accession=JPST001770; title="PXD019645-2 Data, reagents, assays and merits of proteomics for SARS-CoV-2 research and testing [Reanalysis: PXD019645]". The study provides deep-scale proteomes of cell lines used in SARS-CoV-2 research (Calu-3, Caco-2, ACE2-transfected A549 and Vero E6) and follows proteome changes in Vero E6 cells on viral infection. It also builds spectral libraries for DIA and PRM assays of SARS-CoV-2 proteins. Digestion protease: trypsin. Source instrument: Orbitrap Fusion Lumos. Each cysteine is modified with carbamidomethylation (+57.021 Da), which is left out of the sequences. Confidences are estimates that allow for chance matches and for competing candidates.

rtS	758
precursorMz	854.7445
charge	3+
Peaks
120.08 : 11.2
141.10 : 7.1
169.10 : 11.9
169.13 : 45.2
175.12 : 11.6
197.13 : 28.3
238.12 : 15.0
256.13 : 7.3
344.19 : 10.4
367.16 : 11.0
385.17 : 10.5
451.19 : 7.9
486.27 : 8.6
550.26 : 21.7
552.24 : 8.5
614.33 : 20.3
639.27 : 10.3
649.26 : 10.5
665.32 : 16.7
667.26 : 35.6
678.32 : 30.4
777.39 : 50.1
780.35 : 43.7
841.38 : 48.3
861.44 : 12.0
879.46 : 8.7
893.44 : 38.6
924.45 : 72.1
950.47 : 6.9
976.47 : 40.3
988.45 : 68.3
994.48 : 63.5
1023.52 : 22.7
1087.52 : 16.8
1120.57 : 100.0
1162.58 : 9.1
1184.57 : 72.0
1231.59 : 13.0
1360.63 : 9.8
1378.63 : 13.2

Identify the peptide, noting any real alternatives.
DPSETHILTPASEPVFYQVM[Oxidation]ER
P(correct): 99%

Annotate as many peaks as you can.
y1	175.12
y3	451.19
y4	550.26
y5	678.32
y6	841.38
y7	988.45
y8	1087.52
y9	1184.57
b6	667.26
b7	780.35
b8	893.44
b9	994.48
b11	1162.58
b13	1378.63
y5-CH4SO	614.33
y6-CH4SO	777.39
y7-CH4SO	924.45
y8-CH4SO	1023.52
y9-CH4SO	1120.57
b6-H2O	649.26
b9-H2O	976.47
b12-H2O	1231.59
b13-H2O	1360.63
a6	639.27
internal PA-CO	141.10
internal PA	169.10
internal PV-CO	169.13
internal PV	197.13
internal PAS-H2O	238.12
internal PAS	256.13
internal PVF	344.19
internal PASE	385.17
internal PSETH	552.24
internal PSETHI	665.32
immonium F	120.08

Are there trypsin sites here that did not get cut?
Zero missed sites.

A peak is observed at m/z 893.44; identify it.
The peak at m/z 893.44 is assigned to b8, which represents the first 8 residues (DPSETHIL), charge 1+.

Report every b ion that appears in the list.
b6, b7, b8, b9, b11 and b13.

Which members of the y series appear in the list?
y1, y3, y4, y5, y6, y7, y8 and y9.